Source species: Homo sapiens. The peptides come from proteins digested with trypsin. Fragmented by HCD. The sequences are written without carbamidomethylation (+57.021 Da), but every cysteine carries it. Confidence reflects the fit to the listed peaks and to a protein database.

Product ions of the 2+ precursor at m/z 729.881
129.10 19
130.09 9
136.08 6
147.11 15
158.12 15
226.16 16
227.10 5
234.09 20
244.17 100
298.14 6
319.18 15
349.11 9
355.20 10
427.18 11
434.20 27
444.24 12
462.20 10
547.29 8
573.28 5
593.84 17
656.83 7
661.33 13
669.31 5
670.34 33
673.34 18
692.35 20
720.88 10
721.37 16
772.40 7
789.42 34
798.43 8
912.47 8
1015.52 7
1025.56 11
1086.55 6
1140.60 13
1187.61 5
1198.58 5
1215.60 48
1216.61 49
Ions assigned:
- 129.10: y1-H2O
- 130.09: y1-NH3
- 136.08: imm Y
- 147.11: y1
- 226.16: y2-H2O
- 227.10: internal-PE
- 244.17: y2
- 298.14: internal-PEA
- 355.20: y3-H2O
- 427.18: internal-PEAE
- 444.24: y4
- 547.29: b4
- 573.28: y5
- 656.83: b11^2+
- 670.34: y6
- 720.88: precursor-H2O^2+
- 721.37: precursor-NH3^2+
- 772.40: b6-NH3
- 789.42: b6
- 798.43: y7
- 912.47: y8
- 1015.52: b8
- 1025.56: y9
- 1086.55: b9
- 1140.60: y10
- 1198.58: b10-NH3
- 1215.60: b10
- 1216.61: b10 isotope
Candidates, best first:
  (ac)-IYDLNKPEAEPK (0.90)
Elemental formula: C66H103N15O22; Intensity explained: 73%; Protein: Serine-threonine kinase receptor-associated protein (STRAP, Q9Y3F4); Location: 126-137; Protein's organism: Homo sapiens; Residues whose order the peaks leave open: I1-Y2